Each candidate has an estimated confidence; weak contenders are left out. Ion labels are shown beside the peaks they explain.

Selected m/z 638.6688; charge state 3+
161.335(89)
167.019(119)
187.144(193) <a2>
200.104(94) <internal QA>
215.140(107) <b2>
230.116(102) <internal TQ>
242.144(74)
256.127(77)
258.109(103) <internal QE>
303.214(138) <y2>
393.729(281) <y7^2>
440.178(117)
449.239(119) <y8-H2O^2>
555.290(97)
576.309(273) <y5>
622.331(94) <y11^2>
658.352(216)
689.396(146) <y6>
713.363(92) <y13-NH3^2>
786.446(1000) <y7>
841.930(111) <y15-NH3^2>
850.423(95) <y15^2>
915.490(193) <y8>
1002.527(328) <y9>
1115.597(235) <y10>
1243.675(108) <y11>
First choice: LTQEQAQLSEPLGTDRK (confident)
Mods: none
Elemental formula: C80H136N24O30
Theoretical neutral mass: 1912.9854 Da
Precursor mass error: -0.4 ppm
Bond coverage: 9 of 16
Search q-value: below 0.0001
Taxon: Mus musculus
Precursor neutral mass: 1912.985 Da
Stretches of unproven order: L1-T2, Q3-A6, G13-D15, R16-K17

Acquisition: The sample under study is from Mus musculus. enzyme=trypsin. MS2 spectra: HCD, acquired on Orbitrap Exploris 480.